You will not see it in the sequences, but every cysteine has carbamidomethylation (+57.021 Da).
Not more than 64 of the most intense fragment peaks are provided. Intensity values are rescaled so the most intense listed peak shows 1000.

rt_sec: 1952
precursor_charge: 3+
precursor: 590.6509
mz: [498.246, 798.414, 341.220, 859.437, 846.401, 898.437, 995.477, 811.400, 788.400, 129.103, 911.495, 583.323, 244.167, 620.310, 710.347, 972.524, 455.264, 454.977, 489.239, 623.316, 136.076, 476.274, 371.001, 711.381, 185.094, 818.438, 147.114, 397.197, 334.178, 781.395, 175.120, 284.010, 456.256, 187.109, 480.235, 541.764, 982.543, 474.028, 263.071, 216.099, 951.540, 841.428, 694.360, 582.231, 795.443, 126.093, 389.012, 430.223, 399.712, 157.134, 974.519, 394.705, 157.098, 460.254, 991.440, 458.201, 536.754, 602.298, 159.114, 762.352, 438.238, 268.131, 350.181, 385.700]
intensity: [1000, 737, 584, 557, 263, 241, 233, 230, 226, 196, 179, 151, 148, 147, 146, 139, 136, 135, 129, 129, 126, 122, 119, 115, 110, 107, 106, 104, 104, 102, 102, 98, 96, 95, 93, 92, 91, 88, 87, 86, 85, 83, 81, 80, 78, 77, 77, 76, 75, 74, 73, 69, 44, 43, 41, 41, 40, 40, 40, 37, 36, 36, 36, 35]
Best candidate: KAATM[Oxidation]TPAAISQQNPPK, probability 99%
Chemical formula: C75H128N22O25S
Precursor mass error: +9.4 ppm
Bonds covered: 10 of 16
Protein: F-box-like/WD repeat-containing protein TBL1Y (TBL1Y, Q9BQ87)
Protein positions: 120-136
Species: Homo sapiens
Neutral mass: 1768.931 Da
Annotated peaks:
129.103  y1-H2O+
147.114  y1+
216.099  int(SQ)
244.167  y2+
341.220  y3+
350.181  b7-H2O++
385.700  b8-H2O++
394.705  b8++
399.712  y7++
430.223  b9++
438.238  y4-NH3+
455.264  y4+
456.256  y8++
458.201  int(SQQN)
583.323  y5+
602.298  b6-H2O+
620.310  b6+
694.360  y6-NH3+
711.381  y6+
781.395  y7-NH3+
788.400  b8+
795.443  b9-CH4SO+
798.414  y7+
841.428  b9-H2O+
859.437  b9+
911.495  y8+
972.524  b10+
982.543  y9+

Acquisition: The sample is from Homo sapiens. Fragmentation = HCD.